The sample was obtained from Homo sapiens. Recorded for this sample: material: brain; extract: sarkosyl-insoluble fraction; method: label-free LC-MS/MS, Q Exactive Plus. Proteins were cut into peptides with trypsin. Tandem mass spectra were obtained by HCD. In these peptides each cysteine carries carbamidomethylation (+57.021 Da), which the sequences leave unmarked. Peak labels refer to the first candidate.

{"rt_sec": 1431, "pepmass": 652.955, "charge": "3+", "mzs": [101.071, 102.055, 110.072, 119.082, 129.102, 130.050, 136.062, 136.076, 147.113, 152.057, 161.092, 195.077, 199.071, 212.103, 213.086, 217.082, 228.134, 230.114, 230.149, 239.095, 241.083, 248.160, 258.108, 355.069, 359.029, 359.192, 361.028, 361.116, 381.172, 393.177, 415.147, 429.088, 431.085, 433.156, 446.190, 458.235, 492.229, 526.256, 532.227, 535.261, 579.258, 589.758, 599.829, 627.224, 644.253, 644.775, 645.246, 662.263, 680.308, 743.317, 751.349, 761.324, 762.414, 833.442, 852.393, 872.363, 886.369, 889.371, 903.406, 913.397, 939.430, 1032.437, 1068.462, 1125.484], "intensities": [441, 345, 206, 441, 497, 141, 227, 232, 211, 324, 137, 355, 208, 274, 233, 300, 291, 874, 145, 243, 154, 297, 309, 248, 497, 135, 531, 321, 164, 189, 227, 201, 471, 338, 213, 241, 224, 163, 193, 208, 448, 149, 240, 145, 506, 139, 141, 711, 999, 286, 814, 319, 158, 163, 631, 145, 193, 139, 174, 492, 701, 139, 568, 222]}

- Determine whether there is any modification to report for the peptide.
  No.

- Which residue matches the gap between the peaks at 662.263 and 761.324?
  Observed 99.061, residue mass 99.068, matched to valine (V).

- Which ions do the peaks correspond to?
  147.11 -> y(1) +K | 248.16 -> y(2) +T | 492.23 -> y(4) +DE | 579.26 -> y(5) +S | 680.31 -> y(6) +T | 751.35 -> y(7) +A | 852.39 -> y(8) +T | 939.43 -> y(9) +S | 1068.46 -> y(10) +E | 230.11 -> b(2) +TQ | 446.19 -> b(4) +TD | 662.26 -> b(6) +SE | 761.32 -> b(7) +V | 129.10 -> y(1)-H2O | 230.15 -> y(2)-H2O | 359.19 -> y(3)-H2O | 589.76 -> y(11)-H2O 2+ | 212.10 -> b(2)-H2O | 213.09 -> b(2)-NH3 | 644.25 -> b(6)-H2O | 645.25 -> b(6)-NH3 | 743.32 -> b(7)-H2O | 872.36 -> b(8)-NH3 | 199.07 -> int TD-H2O | 217.08 -> int TD | 228.13 -> int VQ | 258.11 -> int QE | 433.16 -> int TDSE | 101.07 -> Imm-Q | 102.06 -> Imm-E

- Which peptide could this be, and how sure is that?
  TQTDSEVQESTATSDETK (confident)

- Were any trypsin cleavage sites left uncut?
  No missed cleavages.

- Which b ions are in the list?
  b2, b4, b6 and b7.

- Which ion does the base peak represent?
  m/z: 680.308 | Ion: y(6) | Description: the last 6 residues (TSDETK), charge 1+

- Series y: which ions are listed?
  y1, y2, y4, y5, y6, y7, y8, y9 and y10.